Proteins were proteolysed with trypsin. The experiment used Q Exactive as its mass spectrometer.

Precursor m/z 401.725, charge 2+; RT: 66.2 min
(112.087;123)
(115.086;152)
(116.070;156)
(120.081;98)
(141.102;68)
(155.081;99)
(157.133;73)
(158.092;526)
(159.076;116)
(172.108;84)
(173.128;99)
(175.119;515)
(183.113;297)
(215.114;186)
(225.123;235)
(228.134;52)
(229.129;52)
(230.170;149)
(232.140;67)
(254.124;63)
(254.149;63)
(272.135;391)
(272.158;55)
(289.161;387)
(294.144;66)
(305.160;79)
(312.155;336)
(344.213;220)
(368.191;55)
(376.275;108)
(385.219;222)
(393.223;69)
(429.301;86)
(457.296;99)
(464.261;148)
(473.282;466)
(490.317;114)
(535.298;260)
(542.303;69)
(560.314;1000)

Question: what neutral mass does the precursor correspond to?
The value is 801.435 Da, the product of (m/z − 1.00728) and 2.

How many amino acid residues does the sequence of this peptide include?
Number of residues: 8.

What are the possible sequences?
* (ac)-SISALGGR | 99%

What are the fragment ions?
ion	m/z
y6	560.314
y1-NH3	158.092
y1	175.119
y5	473.282
y3-NH3	272.135
y3	289.161
b3-H2O	312.155
b2-H2O	225.123
y4-NH3	385.219
y2-NH3	215.114
imm R-NH3	112.087
int(SA)	159.076
y6-H2O	542.303
y2	232.140
int(ISA-H2O)	254.149
int(ISA)	272.158
int(LGG)	228.134

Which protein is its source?
Zinc finger protein 185 (ZNF185, O15231), residues 2 to 9.

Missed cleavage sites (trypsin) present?
Zero missed sites.

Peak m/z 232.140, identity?
m/z 232.140, ion y2, the last 2 residues (GR), charge 1+.